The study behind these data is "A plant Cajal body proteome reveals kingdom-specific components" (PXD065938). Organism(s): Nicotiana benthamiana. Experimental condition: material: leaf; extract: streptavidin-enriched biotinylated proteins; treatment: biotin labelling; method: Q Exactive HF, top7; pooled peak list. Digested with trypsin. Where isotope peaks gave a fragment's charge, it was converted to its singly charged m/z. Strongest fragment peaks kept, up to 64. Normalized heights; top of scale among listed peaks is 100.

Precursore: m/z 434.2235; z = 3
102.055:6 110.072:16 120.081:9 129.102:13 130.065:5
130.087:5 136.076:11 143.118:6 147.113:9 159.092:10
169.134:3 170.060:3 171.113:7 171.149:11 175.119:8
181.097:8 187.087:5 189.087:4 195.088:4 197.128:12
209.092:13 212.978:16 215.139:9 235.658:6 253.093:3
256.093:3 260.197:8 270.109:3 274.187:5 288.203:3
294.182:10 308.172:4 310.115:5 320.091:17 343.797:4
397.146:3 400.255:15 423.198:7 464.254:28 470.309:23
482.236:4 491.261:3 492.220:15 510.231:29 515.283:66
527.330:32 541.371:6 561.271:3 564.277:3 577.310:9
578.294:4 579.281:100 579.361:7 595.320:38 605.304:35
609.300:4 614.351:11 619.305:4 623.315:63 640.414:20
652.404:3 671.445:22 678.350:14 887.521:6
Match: LGHDSLVDGM(+15.99)LK
ID confidence: 0.99
Modifications: oxidation on M10
Molecular formula: C55H93N15O19S
Monoisotopic mass: 1299.6493 Da
Precursor mass error: -0.5 ppm
Explained intensity: 63%
Precursor neutral mass: 1299.649 Da
Residues the ladder does not order: L1-G2, G9-M10
Fragment ions:
102.055:6 [unknown] 110.072:16 [imm. H] 120.081:9 [unknown] 129.102:13 [y1-H2O+] 130.065:5 [unknown]
130.087:5 [y1-NH3+] 136.076:11 [unknown] 143.118:6 [a2+] 147.113:9 [y1+] 159.092:10 [unknown]
169.134:3 [unknown] 170.060:3 [unknown] 171.113:7 [b2+] 171.149:11 [unknown] 175.119:8 [unknown]
181.097:8 [unknown] 187.087:5 [unknown] 189.087:4 [unknown] 195.088:4 [int. GH] 197.128:12 [unknown]
209.092:13 [unknown] 212.978:16 [unknown] 215.139:9 [unknown] 235.658:6 [unknown] 253.093:3 [int. HD]
256.093:3 [unknown] 260.197:8 [y2+] 270.109:3 [unknown] 274.187:5 [unknown] 288.203:3 [unknown]
294.182:10 [unknown] 308.172:4 [b3+] 310.115:5 [int. GHD] 320.091:17 [int. DGM(+15.99)] 343.797:4 [unknown]
397.146:3 [int. GHDS] 400.255:15 [y4-CH4SO+] 423.198:7 [b4+] 464.254:28 [y4+] 470.309:23 [unknown]
482.236:4 [a5+] 491.261:3 [unknown] 492.220:15 [b5-H2O+] 510.231:29 [b5+] 515.283:66 [y5-CH4SO+]
527.330:32 [unknown] 541.371:6 [unknown] 561.271:3 [y5-H2O+] 564.277:3 [unknown] 577.310:9 [unknown]
578.294:4 [unknown] 579.281:100 [y5+] 579.361:7 [unknown] 595.320:38 [a6+] 605.304:35 [b6-H2O+]
609.300:4 [unknown] 614.351:11 [y6-CH4SO+] 619.305:4 [unknown] 623.315:63 [b6+] 640.414:20 [unknown]
652.404:3 [unknown] 671.445:22 [unknown] 678.350:14 [y6+] 887.521:6 [unknown]